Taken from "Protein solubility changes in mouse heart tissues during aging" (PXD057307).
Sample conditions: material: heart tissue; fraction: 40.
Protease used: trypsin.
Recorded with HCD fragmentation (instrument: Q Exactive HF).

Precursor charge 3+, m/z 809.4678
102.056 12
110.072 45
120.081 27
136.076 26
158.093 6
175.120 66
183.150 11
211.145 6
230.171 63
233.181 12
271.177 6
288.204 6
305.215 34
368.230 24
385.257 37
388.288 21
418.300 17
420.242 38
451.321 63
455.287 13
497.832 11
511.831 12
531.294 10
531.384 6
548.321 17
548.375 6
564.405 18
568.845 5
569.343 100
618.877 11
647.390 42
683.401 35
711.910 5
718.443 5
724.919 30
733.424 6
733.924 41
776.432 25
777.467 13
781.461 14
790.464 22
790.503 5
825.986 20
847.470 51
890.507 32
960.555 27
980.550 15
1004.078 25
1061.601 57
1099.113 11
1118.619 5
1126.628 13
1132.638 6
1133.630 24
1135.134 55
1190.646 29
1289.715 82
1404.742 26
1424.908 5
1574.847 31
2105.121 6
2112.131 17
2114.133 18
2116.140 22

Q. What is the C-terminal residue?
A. It is arginine (R).

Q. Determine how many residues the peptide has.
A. It contains 16 residues.

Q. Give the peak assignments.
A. 102.056 = imm E, 136.076 = imm Y, 158.093 = y_1-NH3, 175.120 = y_1, 183.150 = internal PI-CO, 211.145 = internal PI, 271.177 = y_2-NH3, 288.204 = y_2, 305.215 = cleaved tag, 368.230 = y_3-NH3, 385.257 = y_3, 420.242 = b_1, 455.287 = b_3++, 511.831 = b_4++, 548.321 = y_4, 569.343 = b_5++, 618.877 = b_6++, 647.390 = y_5, 683.401 = b_7++, 718.443 = internal K(tmtpro)GID, 724.919 = b_8-H2O++, 733.924 = b_8++, 776.432 = y_6, 781.461 = b_9-H2O++, 790.464 = b_9++, 825.986 = b_10++, 847.470 = y_7, 890.507 = b_11++, 960.555 = y_8, 1004.078 = y_15++, 1061.601 = y_9, 1190.646 = y_10, 1289.715 = y_11, 1404.742 = y_12, 1574.847 = y_14

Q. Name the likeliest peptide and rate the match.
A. (tmtpro)-DK(tmtpro)GIDVETIAEVYPIR
Estimated probability: 0.99
Other candidates: n/a

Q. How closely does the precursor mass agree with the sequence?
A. The theoretical m/z is 809.4644, which gives an error of +4.2 ppm.

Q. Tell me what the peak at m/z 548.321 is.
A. m/z 548.321 is y_4: the last 4 residues (YPIR), charge 1+.

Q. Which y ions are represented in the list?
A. y1, y2, y3, y4, y5, y6, y7, y8, y9, y10, y11, y12, y14 and y15.

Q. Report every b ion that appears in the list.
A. b1, b3, b4, b5, b6, b7, b8, b9, b10 and b11.